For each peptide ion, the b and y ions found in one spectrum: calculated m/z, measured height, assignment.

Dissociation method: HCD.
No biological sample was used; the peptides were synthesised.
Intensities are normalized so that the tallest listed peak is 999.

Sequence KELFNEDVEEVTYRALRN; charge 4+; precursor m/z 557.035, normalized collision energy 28
133.061 (12) y(1)
258.145 (15) b(2)
289.162 (4) y(2)
315.196 (4) y(5)²⁺
316.674 (8) b(5)²⁺
331.526 (7) y(8)³⁺
371.229 (95) b(3)
381.195 (22) b(6)²⁺
396.727 (33) y(6)²⁺
402.246 (4) y(3)
417.554 (3) y(10)³⁺
438.709 (37) b(7)²⁺
447.251 (126) y(7)²⁺
450.577 (29) y(11)³⁺
473.283 (8) y(4)
496.785 (176) y(8)²⁺
518.297 (82) b(4)
561.307 (446) y(9)²⁺
625.828 (999) y(10)²⁺
632.340 (62) b(5)
675.362 (334) y(11)²⁺
732.876 (236) y(12)²⁺
761.383 (36) b(6)
797.397 (38) y(13)²⁺
854.418 (6) y(14)²⁺
876.410 (198) b(7)
975.478 (29) b(8)

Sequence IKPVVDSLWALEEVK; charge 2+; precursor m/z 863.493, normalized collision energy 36
147.113 (420) y(1)
242.186 (352) b(2)
246.181 (496) y(2)
375.224 (249) y(3)
504.266 (482) y(4)
617.350 (763) y(5)
688.388 (734) y(6)
742.903 (79) y(13)²⁺
874.467 (899) y(7)
987.551 (230) y(8)
1074.583 (470) y(9)
1189.610 (720) y(10)
1288.678 (999) y(11)
1387.747 (269) y(12)
1484.800 (525) y(13)

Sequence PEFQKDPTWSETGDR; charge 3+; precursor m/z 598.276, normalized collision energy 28
175.119 (257) y(1)
227.103 (609) b(2)
347.167 (125) y(3)
373.179 (85) b(6)²⁺
374.171 (73) b(3)
425.688 (127) y(7)²⁺
448.215 (337) y(4)
472.230 (197) b(8)²⁺
502.230 (105) b(4)
524.738 (250) y(9)²⁺
565.269 (225) b(9)²⁺
577.258 (353) y(5)
608.785 (120) b(10)²⁺
630.325 (91) b(5)
646.299 (178) y(11)²⁺
664.290 (999) y(6)
673.307 (109) b(11)²⁺
745.352 (186) b(6)
783.863 (675) y(13)²⁺
848.384 (258) y(14)²⁺
850.369 (460) y(7)
943.452 (152) b(8)
951.417 (107) y(8)
1048.469 (209) y(9)